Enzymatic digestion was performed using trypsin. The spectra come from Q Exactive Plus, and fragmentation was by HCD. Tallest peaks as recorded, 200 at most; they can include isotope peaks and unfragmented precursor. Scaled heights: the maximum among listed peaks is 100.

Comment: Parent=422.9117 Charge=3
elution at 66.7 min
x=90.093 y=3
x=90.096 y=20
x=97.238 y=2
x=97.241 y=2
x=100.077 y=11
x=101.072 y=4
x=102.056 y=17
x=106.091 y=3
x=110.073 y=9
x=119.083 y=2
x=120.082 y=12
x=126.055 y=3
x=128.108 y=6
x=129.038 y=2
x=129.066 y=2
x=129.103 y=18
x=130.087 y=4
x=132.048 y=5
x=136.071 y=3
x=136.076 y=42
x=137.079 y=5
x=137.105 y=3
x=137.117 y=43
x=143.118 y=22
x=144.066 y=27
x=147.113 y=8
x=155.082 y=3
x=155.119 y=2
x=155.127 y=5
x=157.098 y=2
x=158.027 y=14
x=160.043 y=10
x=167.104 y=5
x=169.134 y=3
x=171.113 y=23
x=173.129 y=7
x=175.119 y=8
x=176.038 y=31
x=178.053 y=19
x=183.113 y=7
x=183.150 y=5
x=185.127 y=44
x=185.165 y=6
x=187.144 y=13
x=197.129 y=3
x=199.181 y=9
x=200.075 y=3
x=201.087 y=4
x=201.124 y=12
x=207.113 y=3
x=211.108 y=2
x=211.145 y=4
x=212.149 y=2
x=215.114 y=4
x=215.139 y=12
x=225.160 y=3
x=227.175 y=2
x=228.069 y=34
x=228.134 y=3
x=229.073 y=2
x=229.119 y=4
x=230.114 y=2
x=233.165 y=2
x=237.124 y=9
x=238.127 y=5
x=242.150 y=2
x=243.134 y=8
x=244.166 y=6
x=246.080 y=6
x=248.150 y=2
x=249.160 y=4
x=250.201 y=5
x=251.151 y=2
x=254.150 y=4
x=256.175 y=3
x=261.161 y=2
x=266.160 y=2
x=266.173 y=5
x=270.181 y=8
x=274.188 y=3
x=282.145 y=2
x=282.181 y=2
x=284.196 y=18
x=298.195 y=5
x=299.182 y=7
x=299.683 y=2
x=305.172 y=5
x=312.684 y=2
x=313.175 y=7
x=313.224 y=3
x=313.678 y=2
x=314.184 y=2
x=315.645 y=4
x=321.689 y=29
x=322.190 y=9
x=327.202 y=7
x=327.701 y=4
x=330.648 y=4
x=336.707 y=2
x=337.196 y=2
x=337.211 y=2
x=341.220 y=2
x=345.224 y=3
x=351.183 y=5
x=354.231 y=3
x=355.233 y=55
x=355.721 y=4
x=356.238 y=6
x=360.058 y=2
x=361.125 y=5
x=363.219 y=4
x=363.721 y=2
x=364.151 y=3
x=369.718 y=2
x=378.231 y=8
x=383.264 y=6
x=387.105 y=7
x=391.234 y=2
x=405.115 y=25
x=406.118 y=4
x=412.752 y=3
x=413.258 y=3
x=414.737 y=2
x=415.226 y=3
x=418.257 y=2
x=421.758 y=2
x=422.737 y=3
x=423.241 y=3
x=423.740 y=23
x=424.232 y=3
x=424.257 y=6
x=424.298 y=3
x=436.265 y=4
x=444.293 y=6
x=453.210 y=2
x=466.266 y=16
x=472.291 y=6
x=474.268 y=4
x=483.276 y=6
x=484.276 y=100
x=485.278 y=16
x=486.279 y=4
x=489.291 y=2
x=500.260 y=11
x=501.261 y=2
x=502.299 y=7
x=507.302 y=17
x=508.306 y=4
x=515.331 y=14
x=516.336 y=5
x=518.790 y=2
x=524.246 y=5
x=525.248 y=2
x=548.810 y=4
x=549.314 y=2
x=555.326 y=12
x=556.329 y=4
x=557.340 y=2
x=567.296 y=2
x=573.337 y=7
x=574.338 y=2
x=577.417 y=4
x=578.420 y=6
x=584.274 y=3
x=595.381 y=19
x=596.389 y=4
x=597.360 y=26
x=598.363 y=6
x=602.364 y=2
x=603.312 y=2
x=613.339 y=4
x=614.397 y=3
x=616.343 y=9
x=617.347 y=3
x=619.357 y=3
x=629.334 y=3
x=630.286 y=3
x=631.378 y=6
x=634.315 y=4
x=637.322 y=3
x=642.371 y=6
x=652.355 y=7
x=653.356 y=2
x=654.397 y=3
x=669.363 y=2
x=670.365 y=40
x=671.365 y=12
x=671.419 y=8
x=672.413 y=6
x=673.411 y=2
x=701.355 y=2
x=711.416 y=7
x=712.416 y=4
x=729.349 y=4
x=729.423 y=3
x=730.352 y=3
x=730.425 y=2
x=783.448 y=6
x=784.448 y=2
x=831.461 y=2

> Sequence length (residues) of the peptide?
The peptide has 11 residues.

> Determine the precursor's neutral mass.
1265.713 Da, which is the difference m/z − 1.00728 multiplied by 3.

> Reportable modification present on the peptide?
Yes - a heavy SILAC label on K3 and a heavy SILAC label on R11.

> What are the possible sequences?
{"GLK(+8)EAYLEAVR(+10)": 0.99}

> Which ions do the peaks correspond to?
y1 +R(+10) = 185.127, y2 +V = 284.196, y3 +A = 355.233, y4 +E = 484.276, y5 +L = 597.360, y5++ = 299.182, y7 +AY = 831.461, y9++ +K(+8)E = 548.810, b2 +GL = 171.113, b4 +K(+8)E = 436.265, b5 +A = 507.302, b6 +Y = 670.365, b7 +L = 783.448, y4-H2O = 466.266, b4-H2O = 418.257, b5-H2O = 489.291, b6-H2O = 652.355, a2 = 143.118, a6 = 642.371, int. K(+8)EA = 337.196, int. EAY = 364.151, int. K(+8)EAY = 500.260, E immonium = 102.056, Y immonium = 136.076, Y immonium M+1 = 137.079, y5++ M+1 = 299.683, y3 M+1 = 356.238, y4 M+1 = 485.278, y4 M+2 = 486.279, int. K(+8)EAY M+1 = 501.261, b5 M+1 = 508.306, y9++ M+1 = 549.314, y5 M+1 = 598.363, b6-H2O M+1 = 653.356, b6 M+1 = 671.365, b7 M+1 = 784.448

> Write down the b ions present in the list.
b2, b4, b5, b6 and b7.

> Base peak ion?
m/z 484.276 is assigned as y4, that is, the last 4 residues (EAVR), charge 1+.

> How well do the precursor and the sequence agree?
Against the calculated m/z of 422.9106, the error is +2.7 ppm.